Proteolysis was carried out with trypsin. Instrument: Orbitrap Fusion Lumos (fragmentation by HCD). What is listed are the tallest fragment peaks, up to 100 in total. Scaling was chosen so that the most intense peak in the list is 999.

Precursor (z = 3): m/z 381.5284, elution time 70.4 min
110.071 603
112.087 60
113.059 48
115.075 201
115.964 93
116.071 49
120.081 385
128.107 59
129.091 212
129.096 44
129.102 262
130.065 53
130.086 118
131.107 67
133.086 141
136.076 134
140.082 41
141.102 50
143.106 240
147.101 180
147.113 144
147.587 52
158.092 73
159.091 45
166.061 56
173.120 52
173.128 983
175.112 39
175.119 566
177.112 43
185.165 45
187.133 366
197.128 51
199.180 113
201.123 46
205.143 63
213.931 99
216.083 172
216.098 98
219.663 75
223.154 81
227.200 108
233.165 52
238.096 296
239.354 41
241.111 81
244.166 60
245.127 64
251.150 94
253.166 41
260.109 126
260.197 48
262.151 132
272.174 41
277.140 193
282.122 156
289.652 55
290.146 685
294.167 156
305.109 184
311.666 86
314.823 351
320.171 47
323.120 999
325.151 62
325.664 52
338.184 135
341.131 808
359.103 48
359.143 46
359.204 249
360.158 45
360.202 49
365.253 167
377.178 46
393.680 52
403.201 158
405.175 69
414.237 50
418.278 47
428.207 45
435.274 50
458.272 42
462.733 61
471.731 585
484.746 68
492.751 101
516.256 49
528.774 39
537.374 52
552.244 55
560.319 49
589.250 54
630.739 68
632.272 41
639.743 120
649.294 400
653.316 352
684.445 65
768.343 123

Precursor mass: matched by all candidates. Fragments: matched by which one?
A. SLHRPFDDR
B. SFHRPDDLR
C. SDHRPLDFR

Choose A, SLHRPFDDR. Looking at matched b and y ions, we get 10 for A, 1 for B and 1 for C.

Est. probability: 99%
Peak identities: 175.12 [y1], 290.15 [y2], 405.18 [y3], 552.24 [y4], 649.29 [y5], 325.15 [y5²⁺], 403.20 [y6²⁺], 471.73 [y7²⁺], 314.82 [y7³⁺], 201.12 [b2], 338.18 [b3], 158.09 [y1-NH3], 632.27 [y5-NH3], 320.17 [b3-H2O], 173.13 [a2], 360.16 [internal-PFD], 516.26 [internal-RPFD], 110.07 [H immonium], 112.09 [R-NH3 immonium], 120.08 [F immonium]